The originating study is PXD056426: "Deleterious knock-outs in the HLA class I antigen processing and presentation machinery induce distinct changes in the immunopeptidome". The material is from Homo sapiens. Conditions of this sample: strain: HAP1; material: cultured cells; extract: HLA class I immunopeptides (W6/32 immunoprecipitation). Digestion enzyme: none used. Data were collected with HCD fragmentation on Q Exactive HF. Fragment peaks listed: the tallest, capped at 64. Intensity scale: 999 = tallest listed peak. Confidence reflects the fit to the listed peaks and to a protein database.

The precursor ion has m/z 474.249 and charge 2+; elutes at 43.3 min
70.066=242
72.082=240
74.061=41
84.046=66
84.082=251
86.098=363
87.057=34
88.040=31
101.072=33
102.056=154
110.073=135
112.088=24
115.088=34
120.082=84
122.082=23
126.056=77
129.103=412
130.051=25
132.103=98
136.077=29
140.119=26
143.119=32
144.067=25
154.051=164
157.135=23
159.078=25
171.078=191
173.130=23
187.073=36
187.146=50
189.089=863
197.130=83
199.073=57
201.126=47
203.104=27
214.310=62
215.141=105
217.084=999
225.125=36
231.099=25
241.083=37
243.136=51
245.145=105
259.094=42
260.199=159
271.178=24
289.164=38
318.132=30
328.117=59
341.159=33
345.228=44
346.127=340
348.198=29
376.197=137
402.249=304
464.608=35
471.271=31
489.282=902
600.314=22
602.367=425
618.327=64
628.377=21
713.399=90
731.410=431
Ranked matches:
* SEELSGGRL, 50%
* SEELSGGRI, 50%
Ions assigned under the best match: 84.05 (immonium E-H2O), 86.10 (immonium L/I), 102.06 (immonium E), 112.09 (immonium R-NH3), 132.10 (y(1)), 173.13 (internal LS-CO), 189.09 (a(2)), 199.07 (b(2)-H2O), 201.13 (internal LS), 215.14 (internal EL-CO), 217.08 (b(2)), 225.13 (internal EL-H2O), 231.10 (internal EE-CO), 241.08 (internal EE-H2O), 243.14 (internal EL), 245.15 (y(5)++), 259.09 (internal EE), 271.18 (y(2)-NH3), 318.13 (a(3)), 328.12 (b(3)-H2O), 345.23 (y(3)), 346.13 (b(3)), 402.25 (y(4)), 471.27 (y(5)-H2O), 489.28 (y(5)), 602.37 (y(6)), 713.40 (y(7)-H2O), 731.41 (y(7))